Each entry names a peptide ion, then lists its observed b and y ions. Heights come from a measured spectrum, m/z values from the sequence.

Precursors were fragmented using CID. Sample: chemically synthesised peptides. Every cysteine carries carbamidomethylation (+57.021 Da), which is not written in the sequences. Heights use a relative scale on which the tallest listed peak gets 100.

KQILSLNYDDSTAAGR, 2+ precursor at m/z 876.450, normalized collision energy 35
1) 257.16, 2 b(2)
2) 303.18, 4 y(3)
3) 370.24, 10 b(3)
4) 374.21, 5 y(4)
5) 475.26, 4 y(5)
6) 478.21, 1 y(9)^2
7) 483.33, 16 b(4)
8) 535.23, 6 y(10)^2
9) 538.29, 1 b(9)^2
10) 562.29, 57 y(6)
11) 570.36, 9 b(5)
12) 635.29, 1 y(12)^2
13) 639.32, 1 b(11)^2
14) 677.32, 46 y(7)
15) 683.45, 21 b(6)
16) 691.83, 2 y(13)^2
17) 725.36, 1 b(13)^2
18) 748.37, 2 y(14)^2
19) 789.39, 1 b(15)^2
20) 792.35, 37 y(8)
21) 797.49, 10 b(7)
22) 812.40, 23 y(15)^2
23) 955.41, 47 y(9)
24) 960.55, 9 b(8)
25) 1069.45, 94 y(10)
26) 1075.58, 22 b(9)
27) 1182.54, 49 y(11)
28) 1190.61, 33 b(10)
29) 1269.57, 100 y(12)
30) 1277.64, 2 b(11)
31) 1378.68, 2 b(12)
32) 1382.65, 57 y(13)
33) 1449.72, 4 b(13)
34) 1495.74, 44 y(14)
35) 1520.76, 5 b(14)
36) 1577.78, 2 b(15)
37) 1623.80, 6 y(15)

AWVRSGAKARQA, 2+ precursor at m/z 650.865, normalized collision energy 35
1) 218.11, 2 y(2)
2) 258.12, 13 b(2)
3) 357.19, 8 b(3)
4) 374.21, 2 y(3)
5) 428.74, 1 b(8)^2
6) 445.25, 8 y(4)
7) 464.26, 1 b(9)^2
8) 472.77, 4 y(9)^2
9) 513.29, 23 b(4)
10) 522.31, 6 y(10)^2
11) 542.31, 67 b(10)^2
12) 573.35, 1 y(5)
13) 600.33, 3 b(5)
14) 615.35, 100 y(11)^2
15) 644.38, 12 y(6)
16) 657.35, 2 b(6)
17) 701.41, 13 y(7)
18) 728.38, 7 b(7)
19) 788.44, 39 y(8)
20) 856.48, 12 b(8)
21) 927.52, 20 b(9)
22) 944.54, 8 y(9)
23) 1083.62, 2 b(10)

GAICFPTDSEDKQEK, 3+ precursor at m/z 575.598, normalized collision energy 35
1) 202.61, 1 y(3)^2
2) 242.15, 4 b(3)
3) 266.66, 1 y(4)^2
4) 276.16, 1 y(2)
5) 324.17, 1 y(5)^2
6) 402.18, 3 b(4)
7) 404.21, 1 y(3)
8) 432.21, 1 y(7)^2
9) 489.72, 1 y(8)^2
10) 532.31, 1 y(4)
11) 540.25, 1 y(9)^2
12) 549.25, 4 b(5)
13) 588.77, 16 y(10)^2
14) 646.30, 1 b(6)
15) 647.34, 1 y(5)
16) 662.31, 26 y(11)^2
17) 725.32, 1 b(13)^2
18) 742.32, 100 y(12)^2
19) 747.35, 1 b(7)
20) 776.38, 1 y(6)
21) 789.84, 1 b(14)^2
22) 798.86, 23 y(13)^2
23) 834.38, 1 y(14)^2
24) 862.38, 1 b(8)
25) 863.41, 1 y(7)
26) 949.41, 1 b(9)
27) 978.44, 1 y(8)
28) 1079.49, 1 y(9)
29) 1176.54, 1 y(10)

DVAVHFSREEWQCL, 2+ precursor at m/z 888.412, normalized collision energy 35
1) 286.14, 9 b(3)
2) 292.13, 9 y(2)
3) 378.69, 1 b(7)^2
4) 385.21, 7 b(4)
5) 420.19, 11 y(3)
6) 521.26, 2 b(9)^2
7) 522.27, 20 b(5)
8) 554.25, 1 y(8)^2
9) 585.78, 7 b(10)^2
10) 606.27, 12 y(4)
11) 627.78, 3 y(9)^2
12) 669.34, 20 b(6)
13) 678.82, 11 b(11)^2
14) 696.31, 43 y(10)^2
15) 735.31, 5 y(5)
16) 742.85, 88 b(12)^2
17) 745.85, 14 y(11)^2
18) 756.37, 17 b(7)
19) 781.36, 24 y(12)^2
20) 822.86, 100 b(13)^2
21) 830.90, 69 y(13)^2
22) 912.47, 10 b(8)
23) 1020.46, 6 y(7)
24) 1041.51, 14 b(9)
25) 1107.49, 37 y(8)
26) 1170.55, 51 b(10)
27) 1254.56, 46 y(9)
28) 1356.63, 38 b(11)
29) 1391.62, 43 y(10)
30) 1484.69, 26 b(12)
31) 1490.68, 1 y(11)
32) 1561.72, 1 y(12)
33) 1660.79, 1 y(13)

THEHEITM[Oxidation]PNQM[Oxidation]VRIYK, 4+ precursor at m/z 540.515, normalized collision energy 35
1) 169.08, 2 b(4)^3
2) 212.09, 2 b(5)^3
3) 212.13, 2 y(3)^2
4) 239.11, 6 b(2)
5) 249.79, 1 b(6)^3
6) 253.11, 2 b(4)^2
7) 283.47, 2 b(7)^3
8) 290.18, 2 y(4)^2
9) 310.18, 2 y(2)
10) 317.63, 7 b(5)^2
11) 318.51, 1 y(7)^3
12) 332.48, 2 b(8)^3
13) 368.16, 3 b(3)
14) 374.17, 16 b(6)^2
15) 388.88, 12 y(9)^3
16) 413.24, 4 y(6)^2
17) 423.26, 3 y(3)
18) 424.70, 13 b(7)^2
19) 445.53, 5 b(11)^3
20) 471.57, 15 y(11)^3
21) 477.27, 12 y(7)^2
22) 494.54, 7 b(12)^3
23) 498.22, 34 b(8)^2
24) 505.22, 26 b(4)
25) 509.27, 24 y(12)^3
26) 534.29, 26 y(8)^2
27) 552.28, 4 y(13)^3
28) 579.36, 4 y(4)
29) 579.60, 4 b(14)^3
30) 582.81, 100 y(9)^2
31) 597.97, 3 y(14)^3
32) 603.76, 8 b(10)^2
33) 617.29, 9 b(15)^3
34) 634.26, 18 b(5)
35) 640.98, 13 y(15)^3
36) 656.33, 24 y(10)^2
37) 667.79, 4 b(11)^2
38) 671.65, 7 b(16)^3
39) 678.43, 5 y(5)
40) 686.67, 8 y(16)^3
41) 706.85, 42 y(11)^2
42) 741.31, 8 b(12)^2
43) 747.34, 16 b(6)
44) 763.40, 7 y(12)^2
45) 825.47, 1 y(6)
46) 827.92, 4 y(13)^2
47) 848.39, 2 b(7)
48) 868.90, 2 b(14)^2
49) 896.45, 2 y(14)^2
50) 925.44, 4 b(15)^2
51) 953.52, 1 y(7)
52) 995.43, 3 b(8)
53) 1067.57, 1 y(8)
54) 1164.62, 1 y(9)

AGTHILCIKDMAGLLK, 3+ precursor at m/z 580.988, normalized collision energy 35
1) 184.09, 1 b(4)^2
2) 187.14, 1 y(3)^2
3) 230.11, 4 b(3)
4) 251.17, 2 y(5)^2
5) 260.20, 7 y(2)
6) 297.17, 2 b(6)^2
7) 367.17, 4 b(4)
8) 373.28, 7 y(3)
9) 374.21, 4 y(7)^2
10) 377.19, 3 b(7)^2
11) 430.30, 8 y(4)
12) 438.25, 9 y(8)^2
13) 480.26, 18 b(5)
14) 494.80, 21 y(9)^2
15) 497.78, 2 b(9)^2
16) 501.34, 10 y(5)
17) 555.29, 24 b(10)^2
18) 574.81, 100 y(10)^2
19) 593.34, 8 b(6)
20) 620.81, 7 b(11)^2
21) 631.35, 33 y(11)^2
22) 632.38, 15 y(6)
23) 656.33, 10 b(12)^2
24) 684.84, 8 b(13)^2
25) 687.90, 48 y(12)^2
26) 741.38, 30 b(14)^2
27) 747.41, 35 y(7)
28) 753.37, 9 b(7)
29) 756.43, 42 y(13)^2
30) 797.93, 23 b(15)^2
31) 806.95, 16 y(14)^2
32) 835.46, 6 y(15)^2
33) 866.46, 15 b(8)
34) 875.50, 7 y(8)
35) 988.59, 3 y(9)
36) 994.55, 1 b(9)
37) 1109.58, 1 b(10)
38) 1240.62, 1 b(11)
39) 1261.70, 1 y(11)
40) 1311.65, 2 b(12)
41) 1368.68, 1 b(13)
42) 1481.76, 1 b(14)

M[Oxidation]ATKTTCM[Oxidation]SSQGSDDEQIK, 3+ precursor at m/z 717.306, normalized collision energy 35
1) 219.08, 3 b(2)
2) 259.15, 1 y(4)^2
3) 260.20, 2 y(2)
4) 275.14, 1 b(5)^2
5) 320.13, 2 b(3)
6) 388.26, 3 y(3)
7) 446.21, 1 y(8)^2
8) 448.22, 2 b(4)
9) 479.20, 3 b(8)^2
10) 510.24, 7 y(9)^2
11) 517.30, 7 y(4)
12) 522.71, 9 b(9)^2
13) 549.27, 6 b(5)
14) 553.75, 3 y(10)^2
15) 566.23, 15 b(10)^2
16) 597.27, 5 y(11)^2
17) 630.26, 53 b(11)^2
18) 632.33, 13 y(5)
19) 650.32, 3 b(6)
20) 658.77, 31 b(12)^2
21) 670.79, 15 y(12)^2
22) 702.28, 17 b(13)^2
23) 747.35, 15 y(6)
24) 750.80, 5 y(13)^2
25) 759.80, 8 b(14)^2
26) 810.35, 7 b(7)
27) 817.31, 4 b(15)^2
28) 834.38, 23 y(7)
29) 851.85, 3 y(15)^2
30) 881.83, 5 b(16)^2
31) 891.41, 100 y(8)
32) 945.86, 7 b(17)^2
33) 957.38, 18 b(8)
34) 1001.94, 5 y(18)^2
35) 1002.40, 55 b(18)^2
36) 1019.46, 23 y(9)
37) 1044.42, 7 b(9)
38) 1106.50, 10 y(10)
39) 1131.45, 11 b(10)
40) 1193.53, 3 y(11)
41) 1340.56, 1 y(12)

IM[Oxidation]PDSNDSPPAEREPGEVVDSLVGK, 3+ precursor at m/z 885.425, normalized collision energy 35
1) 261.13, 1 b(2)
2) 303.20, 1 y(3)
3) 358.18, 1 b(3)
4) 359.21, 1 y(7)^2
5) 408.74, 1 y(8)^2
6) 416.29, 1 y(4)
7) 473.21, 1 b(4)
8) 473.27, 1 y(9)^2
9) 503.32, 1 y(5)
10) 550.30, 1 y(11)^2
11) 560.24, 1 b(5)
12) 618.35, 1 y(6)
13) 674.28, 1 b(6)
14) 692.88, 1 y(13)^2
15) 757.40, 1 y(14)^2
16) 778.34, 1 b(14)^2
17) 789.31, 1 b(7)
18) 792.92, 2 y(15)^2
19) 816.48, 1 y(8)
20) 826.86, 1 b(15)^2
21) 841.44, 2 y(16)^2
22) 876.34, 5 b(8)
23) 889.97, 1 y(17)^2
24) 919.90, 1 b(17)^2
25) 933.48, 8 y(18)^2
26) 945.53, 1 y(9)
27) 969.43, 1 b(18)^2
28) 973.39, 1 b(9)
29) 991.00, 1 y(19)^2
30) 1002.55, 1 y(10)
31) 1018.97, 1 b(19)^2
32) 1048.02, 1 y(20)^2
33) 1076.48, 1 b(20)^2
34) 1091.53, 6 y(21)^2
35) 1099.60, 2 y(11)
36) 1141.48, 1 b(11)
37) 1149.05, 1 y(22)^2
38) 1176.54, 1 b(22)^2
39) 1197.57, 100 y(23)^2
40) 1226.07, 1 b(23)^2
41) 1228.64, 1 y(12)
42) 1254.58, 1 b(24)^2
43) 1270.53, 1 b(12)
44) 1384.74, 1 y(13)
45) 1513.79, 1 y(14)
46) 1584.82, 1 y(15)
47) 1778.93, 1 y(17)
48) 1865.96, 1 y(18)

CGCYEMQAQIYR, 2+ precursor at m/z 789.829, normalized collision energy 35
1) 338.18, 46 y(2)
2) 378.09, 37 b(3)
3) 451.27, 56 y(3)
4) 455.23, 1 y(7)^2
5) 541.15, 13 b(4)
6) 579.32, 70 y(4)
7) 601.29, 2 y(9)^2
8) 650.36, 91 y(5)
9) 670.20, 37 b(5)
10) 681.30, 18 y(10)^2
11) 709.81, 2 y(11)^2
12) 778.42, 68 y(6)
13) 801.24, 10 b(6)
14) 909.46, 100 y(7)
15) 929.30, 35 b(7)
16) 1000.33, 31 b(8)
17) 1038.50, 71 y(8)
18) 1128.39, 35 b(9)
19) 1201.57, 58 y(9)
20) 1241.47, 49 b(10)
21) 1361.60, 9 y(10)
22) 1404.54, 22 b(11)
23) 1418.62, 1 y(11)

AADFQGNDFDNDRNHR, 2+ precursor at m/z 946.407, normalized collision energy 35
1) 312.18, 4 y(2)
2) 405.18, 1 b(4)
3) 426.22, 10 y(3)
4) 533.24, 5 b(5)
5) 537.25, 18 y(8)^2
6) 582.32, 22 y(4)
7) 590.26, 2 b(6)
8) 651.78, 4 y(10)^2
9) 680.29, 6 y(11)^2
10) 697.35, 2 y(5)
11) 704.30, 8 b(7)
12) 744.32, 1 y(12)^2
13) 790.82, 4 b(14)^2
14) 811.39, 28 y(6)
15) 817.86, 100 y(13)^2
16) 819.33, 12 b(8)
17) 859.35, 5 b(15)^2
18) 875.37, 9 y(14)^2
19) 926.42, 3 y(7)
20) 966.40, 2 b(9)
21) 1073.49, 24 y(8)
22) 1081.42, 9 b(10)
23) 1195.47, 1 b(11)
24) 1302.56, 1 y(10)
25) 1310.49, 4 b(12)
26) 1359.58, 1 y(11)
27) 1580.64, 2 b(14)
28) 1717.69, 13 b(15)

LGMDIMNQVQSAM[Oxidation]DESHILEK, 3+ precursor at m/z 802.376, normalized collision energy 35
1) 276.16, 2 y(2)
2) 302.15, 1 b(3)
3) 320.19, 1 y(5)^2
4) 389.24, 3 y(3)
5) 417.18, 8 b(4)
6) 428.23, 1 y(7)^2
7) 502.32, 7 y(4)
8) 530.26, 7 b(5)
9) 559.26, 2 y(9)^2
10) 594.78, 2 y(10)^2
11) 638.30, 8 y(11)^2
12) 639.38, 4 y(5)
13) 661.30, 6 b(6)
14) 702.33, 5 y(12)^2
15) 726.41, 3 y(6)
16) 751.86, 13 y(13)^2
17) 775.35, 8 b(7)
18) 815.89, 2 y(14)^2
19) 855.46, 2 y(7)
20) 872.91, 43 y(15)^2
21) 903.41, 3 b(8)
22) 938.43, 100 y(16)^2
23) 952.40, 3 b(17)^2
24) 970.48, 2 y(8)
25) 994.97, 35 y(17)^2
26) 1002.47, 5 b(9)
27) 1008.94, 2 b(18)^2
28) 1052.49, 46 y(18)^2
29) 1065.49, 3 b(19)^2
30) 1117.52, 9 y(9)
31) 1118.01, 9 y(19)^2
32) 1130.01, 4 b(20)^2
33) 1130.53, 4 b(10)
34) 1146.52, 21 y(20)^2
35) 1188.56, 1 y(10)
36) 1217.57, 1 b(11)
37) 1275.59, 3 y(11)
38) 1288.60, 1 b(12)
39) 1403.65, 1 y(12)
40) 1435.64, 1 b(13)
41) 1502.72, 1 y(13)
42) 1550.66, 1 b(14)
43) 1875.86, 1 y(16)

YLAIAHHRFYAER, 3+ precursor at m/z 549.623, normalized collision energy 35
1) 175.12, 1 y(1)
2) 188.10, 1 y(3)^2
3) 277.15, 13 b(2)
4) 304.16, 1 y(2)
5) 335.19, 1 b(6)^2
6) 348.19, 8 b(3)
7) 375.20, 1 y(3)
8) 403.72, 1 b(7)^2
9) 421.22, 4 y(6)^2
10) 461.28, 2 b(4)
11) 481.77, 4 b(8)^2
12) 489.75, 10 y(7)^2
13) 532.31, 3 b(5)
14) 538.26, 4 y(4)
15) 555.30, 1 b(9)^2
16) 558.28, 6 y(8)^2
17) 593.80, 23 y(9)^2
18) 636.84, 1 b(10)^2
19) 650.34, 18 y(10)^2
20) 669.37, 4 b(6)
21) 672.35, 1 b(11)^2
22) 685.86, 100 y(11)^2
23) 736.88, 6 b(12)^2
24) 742.40, 14 y(12)^2
25) 806.43, 1 b(7)
26) 841.43, 1 y(6)
27) 962.53, 1 b(8)
28) 978.49, 1 y(7)
29) 1370.71, 1 y(11)